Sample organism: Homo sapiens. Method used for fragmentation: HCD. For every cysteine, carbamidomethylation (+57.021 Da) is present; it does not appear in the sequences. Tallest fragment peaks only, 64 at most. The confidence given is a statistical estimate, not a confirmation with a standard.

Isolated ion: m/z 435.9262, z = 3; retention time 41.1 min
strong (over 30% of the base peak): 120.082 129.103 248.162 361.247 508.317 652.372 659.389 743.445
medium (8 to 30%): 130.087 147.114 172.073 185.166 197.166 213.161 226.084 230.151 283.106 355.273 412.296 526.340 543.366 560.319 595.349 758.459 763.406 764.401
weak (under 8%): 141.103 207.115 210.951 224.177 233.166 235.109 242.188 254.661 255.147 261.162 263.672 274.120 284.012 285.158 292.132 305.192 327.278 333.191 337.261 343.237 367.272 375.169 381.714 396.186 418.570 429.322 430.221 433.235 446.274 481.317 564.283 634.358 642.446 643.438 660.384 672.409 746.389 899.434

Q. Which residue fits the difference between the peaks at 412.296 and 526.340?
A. Peak-to-peak difference 114.044; matches asparagine (N), residue mass 114.043.

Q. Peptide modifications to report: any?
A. No, there is none to report.

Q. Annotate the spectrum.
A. 147.114 is y1 +K | 248.162 is y2 +T | 361.247 is y3 +L | 508.317 is y4 +F | 254.661 is y4++ | 595.349 is y5 +S | 652.372 is y6 +G | 242.188 is b2 +KI | 355.273 is b3 +L | 412.296 is b4 +G | 526.340 is b5 +N | 263.672 is b5++ | 129.103 is y1-H2O | 130.087 is y1-NH3 | 230.151 is y2-H2O | 343.237 is y3-H2O | 634.358 is y6-H2O | 763.406 is y7-NH3 | 381.714 is y7-H2O++ | 224.177 is b2-H2O | 337.261 is b3-H2O | 327.278 is a3 | 172.073 is int GN | 207.115 is int SF-CO | 233.166 is int FL-CO | 235.109 is int SF | 261.162 is int FL | 274.120 is int GSF-H2O | 285.158 is int LGN | 292.132 is int GSF | 120.082 is immonium F

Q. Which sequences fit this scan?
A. KILGNQGSFLTK
Confidence: very strong
Next best: -

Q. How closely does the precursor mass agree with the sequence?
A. The calculated m/z equals 435.9224; accordingly, the error equals +8.8 ppm.

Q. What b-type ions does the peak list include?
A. b2, b3, b4 and b5.

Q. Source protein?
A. T-cell surface glycoprotein CD4 (CD4, P01730), residues 60 to 71.

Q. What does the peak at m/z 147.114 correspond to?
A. You are looking at y1 at m/z 147.114, which corresponds to the last residue (K), charge 1+.